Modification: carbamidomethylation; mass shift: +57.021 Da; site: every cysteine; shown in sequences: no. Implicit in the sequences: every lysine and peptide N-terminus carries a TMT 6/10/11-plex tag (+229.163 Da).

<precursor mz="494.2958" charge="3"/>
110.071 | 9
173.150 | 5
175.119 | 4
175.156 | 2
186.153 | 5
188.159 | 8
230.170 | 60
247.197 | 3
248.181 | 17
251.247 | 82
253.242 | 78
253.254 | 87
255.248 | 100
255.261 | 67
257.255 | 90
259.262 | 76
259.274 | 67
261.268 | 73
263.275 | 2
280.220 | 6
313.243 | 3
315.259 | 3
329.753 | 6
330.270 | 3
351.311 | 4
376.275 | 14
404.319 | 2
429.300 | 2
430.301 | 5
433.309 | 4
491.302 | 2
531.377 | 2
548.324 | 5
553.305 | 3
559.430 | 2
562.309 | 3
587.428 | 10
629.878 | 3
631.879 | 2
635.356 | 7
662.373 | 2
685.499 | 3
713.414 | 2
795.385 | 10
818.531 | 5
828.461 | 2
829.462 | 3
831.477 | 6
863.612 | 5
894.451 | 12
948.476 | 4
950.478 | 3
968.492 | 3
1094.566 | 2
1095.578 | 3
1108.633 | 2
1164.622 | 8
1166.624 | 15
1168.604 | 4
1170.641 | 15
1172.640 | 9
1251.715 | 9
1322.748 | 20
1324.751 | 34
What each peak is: 376.275 (y1 +K); 491.302 (y2 +D); 548.324 (y3 +G); 635.356 (y4 +S); 795.385 (y5 +C); 894.451 (y6 +V); 587.428 (b1 +K); 553.305 (b6²⁺); 559.430 (a1); 818.531 (a3); 230.170 (tag ion)
ID: KVCSGDK - very likely
Formula: C55[13C]12H116N13[15N]3O18S
Precursor error: -2.2 ppm
Bonds covered: 6 of 6
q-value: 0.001
Precursor neutral mass: 1479.866 Da
Residues whose order the peaks leave open: none

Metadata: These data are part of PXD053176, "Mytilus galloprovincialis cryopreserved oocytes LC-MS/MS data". Sample source (organism): Mytilus galloprovincialis. Experimental condition: material: oocytes; multiplexed conditions: seawater control, DMSO 1.5 M, ethylene glycol 1.5 M, each cryoprotectant with flash freezing or monitored slow freezing; fraction: 5. The sample was digested using trypsin. Spectrometer: LTQ Orbitrap Elite.